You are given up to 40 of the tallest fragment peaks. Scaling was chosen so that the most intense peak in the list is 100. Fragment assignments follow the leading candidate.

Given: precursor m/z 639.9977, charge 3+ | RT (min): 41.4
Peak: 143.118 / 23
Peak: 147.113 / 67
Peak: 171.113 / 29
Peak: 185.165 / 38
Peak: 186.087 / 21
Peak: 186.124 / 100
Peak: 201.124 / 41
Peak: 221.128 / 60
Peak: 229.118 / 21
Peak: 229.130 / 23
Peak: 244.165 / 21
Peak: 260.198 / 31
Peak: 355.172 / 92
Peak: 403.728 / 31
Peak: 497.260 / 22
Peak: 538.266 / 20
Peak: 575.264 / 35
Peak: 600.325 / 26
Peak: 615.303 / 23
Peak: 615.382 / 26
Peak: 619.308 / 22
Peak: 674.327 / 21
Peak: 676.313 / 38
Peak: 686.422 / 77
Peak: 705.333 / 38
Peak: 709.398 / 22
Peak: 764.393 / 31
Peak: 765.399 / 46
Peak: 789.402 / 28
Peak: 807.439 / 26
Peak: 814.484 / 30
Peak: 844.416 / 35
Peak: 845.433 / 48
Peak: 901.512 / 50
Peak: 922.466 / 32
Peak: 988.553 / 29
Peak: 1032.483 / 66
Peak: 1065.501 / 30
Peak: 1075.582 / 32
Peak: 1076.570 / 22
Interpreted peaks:
y1 +K: 147.11
y2 +I: 260.20
y4(2+) +QV: 244.17
y5 +Q: 615.38
y6 +A: 686.42
y7 +Q: 814.48
y8 +S: 901.51
y9 +S: 988.55
y10 +S: 1075.58
y16(2+): 845.43
b2 +[+43.0058]-GK: 229.13
Match: [+43.0058]-GKPGFQGQSSSQAQQVIK
How sure: confident, 99%
Modified residues: carbamylation on the N-terminus
Molecular formula: C81H132N26O28
Intensity explained: 29%
Organism: Homo sapiens
Residues the ladder does not order: G1-K2, P3-Q8, Q15-V16

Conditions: The sample was obtained from Homo sapiens. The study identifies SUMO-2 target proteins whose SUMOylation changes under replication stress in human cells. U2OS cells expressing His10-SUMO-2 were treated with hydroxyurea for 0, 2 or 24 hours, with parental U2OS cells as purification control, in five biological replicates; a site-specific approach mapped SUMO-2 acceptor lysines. Sample details: strain: U2OS; treatment: hydroxyurea; time: 2 h; extract: His10-SUMO-2 conjugate purification (denaturing). The proteins were cleaved with trypsin. Fragmentation | HCD.